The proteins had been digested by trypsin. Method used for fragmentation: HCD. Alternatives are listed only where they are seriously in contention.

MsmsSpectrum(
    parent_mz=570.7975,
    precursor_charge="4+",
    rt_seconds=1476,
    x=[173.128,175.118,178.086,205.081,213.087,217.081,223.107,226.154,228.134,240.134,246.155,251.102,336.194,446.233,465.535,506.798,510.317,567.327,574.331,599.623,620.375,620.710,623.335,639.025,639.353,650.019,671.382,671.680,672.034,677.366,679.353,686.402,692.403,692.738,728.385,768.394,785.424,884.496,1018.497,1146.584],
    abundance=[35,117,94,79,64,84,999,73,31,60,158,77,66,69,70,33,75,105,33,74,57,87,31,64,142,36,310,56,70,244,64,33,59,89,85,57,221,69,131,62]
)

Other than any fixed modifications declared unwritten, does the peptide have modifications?
No modifications to list.

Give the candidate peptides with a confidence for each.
{"SYDTDQGRVFVKVNPKAEAR": "99%"}

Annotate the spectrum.
- 175.118: y1
- 217.081: int. DT
- 223.107: a2
- 226.154: int. PK
- 246.155: y2
- 251.102: b2
- 336.194: y6^2
- 446.233: y4
- 506.798: y9^2
- 574.331: y5
- 639.025: y17^3
- 671.382: y6
- 677.366: y18^3
- 768.394: y7-17
- 785.424: y7
- 884.496: y8

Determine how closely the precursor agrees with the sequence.
Against the calculated m/z of 570.7987, the error is -2.2 ppm.

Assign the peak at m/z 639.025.
The peak at m/z 639.025 is the ion y17^3, which here means the last 17 residues (TDQGRVFVKVNPKAEAR), charge 3+.